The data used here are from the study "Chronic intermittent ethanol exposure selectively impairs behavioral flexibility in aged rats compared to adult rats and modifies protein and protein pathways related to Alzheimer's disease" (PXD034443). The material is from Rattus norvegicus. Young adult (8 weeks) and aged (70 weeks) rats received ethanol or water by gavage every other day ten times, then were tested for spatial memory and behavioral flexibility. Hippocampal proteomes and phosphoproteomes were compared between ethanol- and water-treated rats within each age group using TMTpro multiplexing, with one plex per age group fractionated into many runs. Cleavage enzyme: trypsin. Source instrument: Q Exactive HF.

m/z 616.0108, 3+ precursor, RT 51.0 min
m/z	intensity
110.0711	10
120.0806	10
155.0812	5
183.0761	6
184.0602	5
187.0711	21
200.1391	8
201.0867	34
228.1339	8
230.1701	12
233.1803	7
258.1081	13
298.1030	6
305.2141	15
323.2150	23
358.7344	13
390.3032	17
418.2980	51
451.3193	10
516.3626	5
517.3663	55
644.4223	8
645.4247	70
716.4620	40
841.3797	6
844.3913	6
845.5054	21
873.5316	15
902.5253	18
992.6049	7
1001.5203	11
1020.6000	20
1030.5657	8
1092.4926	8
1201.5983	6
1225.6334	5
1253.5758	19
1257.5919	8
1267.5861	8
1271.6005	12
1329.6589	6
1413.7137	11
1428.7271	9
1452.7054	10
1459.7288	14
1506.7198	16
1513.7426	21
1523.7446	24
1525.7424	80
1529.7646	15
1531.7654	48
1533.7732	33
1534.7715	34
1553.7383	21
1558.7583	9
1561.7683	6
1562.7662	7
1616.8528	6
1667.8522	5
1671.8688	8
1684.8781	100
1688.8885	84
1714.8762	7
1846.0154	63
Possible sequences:
1. (tmtpro)-IVQAEGEAEAAK(tmtpro) and a sodium ion in place of a proton (+21.982 Da), position not fixed by the fragments: very likely, 90%
Protein: Prohibitin-2 (Phb2, Q5XIH7)
Location: 225-236
Observed mass: 1845.011 Da
Fragment matches: 258.1081 (internal-AEG), 305.2141 (cleaved tag), 390.3032 (a1), 418.2980 (b1), 451.3193 (y1), 517.3663 (b2), 645.4247 (b3), 716.4620 (b4), 845.5054 (b5), 902.5253 (b6), 1001.5203 (y7), 1201.5983 (y9), 1329.6589 (y10), 1428.7271 (y11), 1846.0154 (prec)